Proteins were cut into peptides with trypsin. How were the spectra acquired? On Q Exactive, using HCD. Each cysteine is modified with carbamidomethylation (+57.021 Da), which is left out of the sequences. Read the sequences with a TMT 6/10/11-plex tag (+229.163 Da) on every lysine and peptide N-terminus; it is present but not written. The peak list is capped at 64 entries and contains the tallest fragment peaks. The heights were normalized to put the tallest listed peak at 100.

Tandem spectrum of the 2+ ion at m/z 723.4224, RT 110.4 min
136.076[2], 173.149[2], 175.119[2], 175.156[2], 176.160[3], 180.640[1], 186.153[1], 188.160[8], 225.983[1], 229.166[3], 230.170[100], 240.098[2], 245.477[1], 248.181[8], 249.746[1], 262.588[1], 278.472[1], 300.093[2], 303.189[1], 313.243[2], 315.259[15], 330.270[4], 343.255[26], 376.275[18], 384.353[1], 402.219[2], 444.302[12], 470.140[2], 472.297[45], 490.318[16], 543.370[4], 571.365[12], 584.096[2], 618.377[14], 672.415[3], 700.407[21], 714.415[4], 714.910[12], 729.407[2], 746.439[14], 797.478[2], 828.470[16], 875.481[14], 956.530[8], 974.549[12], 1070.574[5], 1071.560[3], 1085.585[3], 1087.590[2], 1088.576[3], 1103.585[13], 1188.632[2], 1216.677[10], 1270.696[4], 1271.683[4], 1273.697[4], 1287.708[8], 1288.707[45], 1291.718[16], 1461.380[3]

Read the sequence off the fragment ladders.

The precursor m/z of 723.4224 at charge 2+ translates to a neutral mass of 1444.830 Da.

Start at 19.018 (water plus a proton) and follow the y series from the C-terminus:
y1 376.275: +357.257 = K(+229.16)
y2 490.318: +114.043 = N
y3 618.377: +128.059 = Q
y4 746.439: +128.062 = Q
y5 875.481: +129.042 = E
y6 974.549: +99.068 = V
y7 1103.585: +129.036 = E
Final y -> MH+: 342.25 = L/I with the terminal +229.16

b ladder, read from the N-terminal end, beginning with a proton (1.007):
b1 343.255: +342.248 = L/I with the terminal +229.16
b2 472.297: +129.042 = E
b3 571.365: +99.068 = V
b4 700.407: +129.042 = E
b5 828.470: +128.063 = Q
b6 956.530: +128.060 = Q
b7 1070.574: +114.044 = N
What remains between the final b ion and the whole peptide (MH+, less water)? 357.25 = K(+229.16)

The matching sequence is LEVEQQNK, which has a calculated mass of 1444.829 Da. The mass differences alone cannot distinguish L from I.

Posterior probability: 99%
Peak labels:
whole tag	230.170
a1	315.259
b1	343.255
y1	376.275
a2	444.302
b2	472.297
y2	490.318
a3	543.370
b3	571.365
y3	618.377
a4	672.415
b4	700.407
parent-H2O++	714.415
parent-NH3++	714.910
y4-NH3	729.407
y4	746.439
b5	828.470
y5	875.481
b6	956.530
y6	974.549
b7	1070.574
y7-H2O	1085.585
y7	1103.585